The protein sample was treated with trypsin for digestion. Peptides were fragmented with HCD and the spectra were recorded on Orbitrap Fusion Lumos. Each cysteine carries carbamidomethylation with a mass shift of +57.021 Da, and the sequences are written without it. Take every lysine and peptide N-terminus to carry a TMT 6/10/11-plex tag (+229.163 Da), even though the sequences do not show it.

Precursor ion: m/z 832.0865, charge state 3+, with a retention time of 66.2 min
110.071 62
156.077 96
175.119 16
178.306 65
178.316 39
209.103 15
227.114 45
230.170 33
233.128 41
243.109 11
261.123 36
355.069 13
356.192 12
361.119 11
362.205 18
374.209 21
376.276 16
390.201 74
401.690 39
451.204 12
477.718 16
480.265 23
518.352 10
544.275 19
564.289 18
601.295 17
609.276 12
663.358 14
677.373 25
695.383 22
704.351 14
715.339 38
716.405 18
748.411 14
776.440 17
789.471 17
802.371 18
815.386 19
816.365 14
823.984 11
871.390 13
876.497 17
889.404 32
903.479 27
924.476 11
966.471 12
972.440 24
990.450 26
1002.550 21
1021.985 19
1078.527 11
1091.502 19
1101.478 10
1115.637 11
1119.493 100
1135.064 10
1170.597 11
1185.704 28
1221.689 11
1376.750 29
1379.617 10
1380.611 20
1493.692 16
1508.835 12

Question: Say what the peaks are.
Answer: 156.077: y_1 +H, 227.114: y_2 +A, 695.383: y_6, 903.479: y_8 +AH, 1002.550: y_9 +V, 1115.637: y_10 +I, 390.201: b_1 +C, 544.275: b_3 +PG, 601.295: b_4 +G, 715.339: b_5 +N, 802.371: b_6 +S, 889.404: b_7 +S, 990.450: b_8 +T, 1119.493: b_9 +E, 1379.617: b_11 +PY, 209.103: y_2-H2O, 871.390: b_7-H2O, 972.440: b_8-H2O, 1101.478: b_9-H2O, 362.205: a_1, 1091.502: a_9, 233.128: internal-PY-CO, 243.109: internal-NQ, 261.123: internal-PY, 356.192: internal-NQL, 374.209: internal-PYI, 451.204: internal-AHNQ, 110.071: Imm-H, 230.170: intact tag

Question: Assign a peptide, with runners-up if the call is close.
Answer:
#1 CPGGNSSTEPYIVAHNQLLAH 99%

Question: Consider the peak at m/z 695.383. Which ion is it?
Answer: The signal at m/z 695.383 corresponds to y_6, namely the last 6 residues (NQLLAH), charge 1+.

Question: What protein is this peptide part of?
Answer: Myrosinase 1 (TGG1, P37702), residues 232 to 252 (shared; other genes: 3).

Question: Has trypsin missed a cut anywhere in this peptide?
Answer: No missed cleavages.